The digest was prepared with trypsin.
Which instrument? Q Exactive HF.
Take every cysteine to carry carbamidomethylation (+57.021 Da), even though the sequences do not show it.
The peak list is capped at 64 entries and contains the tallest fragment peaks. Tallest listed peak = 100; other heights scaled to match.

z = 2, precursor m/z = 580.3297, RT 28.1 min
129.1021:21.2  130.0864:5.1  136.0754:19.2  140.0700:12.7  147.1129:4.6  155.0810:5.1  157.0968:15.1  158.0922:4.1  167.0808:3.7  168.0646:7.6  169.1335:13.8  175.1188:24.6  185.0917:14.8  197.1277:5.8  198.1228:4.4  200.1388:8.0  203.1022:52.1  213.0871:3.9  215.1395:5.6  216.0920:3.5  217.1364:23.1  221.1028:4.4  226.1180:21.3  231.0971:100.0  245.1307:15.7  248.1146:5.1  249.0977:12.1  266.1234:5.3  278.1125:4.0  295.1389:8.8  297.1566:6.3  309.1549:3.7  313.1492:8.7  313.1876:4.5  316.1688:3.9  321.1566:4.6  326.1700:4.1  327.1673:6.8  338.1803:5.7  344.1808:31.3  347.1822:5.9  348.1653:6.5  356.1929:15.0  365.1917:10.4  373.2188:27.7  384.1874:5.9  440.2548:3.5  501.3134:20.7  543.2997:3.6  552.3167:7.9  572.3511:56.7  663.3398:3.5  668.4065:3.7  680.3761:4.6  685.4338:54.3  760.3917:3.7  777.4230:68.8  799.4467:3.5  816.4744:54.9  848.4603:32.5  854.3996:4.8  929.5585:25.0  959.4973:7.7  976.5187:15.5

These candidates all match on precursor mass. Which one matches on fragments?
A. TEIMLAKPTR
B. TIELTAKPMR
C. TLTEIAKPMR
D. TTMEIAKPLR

Answer: A

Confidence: 0.99
Peak identities:
  158.0922 y1-NH3
  175.1188 y1
  200.1388 int. AK
  203.1022 a2
  213.0871 b2-H2O
  217.1364 int. IM-CO
  231.0971 b2
  245.1307 int. IM
  316.1688 int. MLA
  326.1700 b3-H2O
  344.1808 b3
  356.1929 y3-NH3
  373.2188 y3
  501.3134 y4
  572.3511 y5
  668.4065 y6-NH3
  685.4338 y6
  799.4467 y7-NH3
  816.4744 y7
  929.5585 y8
Probable co-eluting peptide: SPQAPQTIYR (2+), giving b2 185.0917, b3 313.1492, y2 338.1803, b4 384.1874, y4 552.3167, y5 680.3761, y6 777.4230, y7 848.4603, y8 976.5187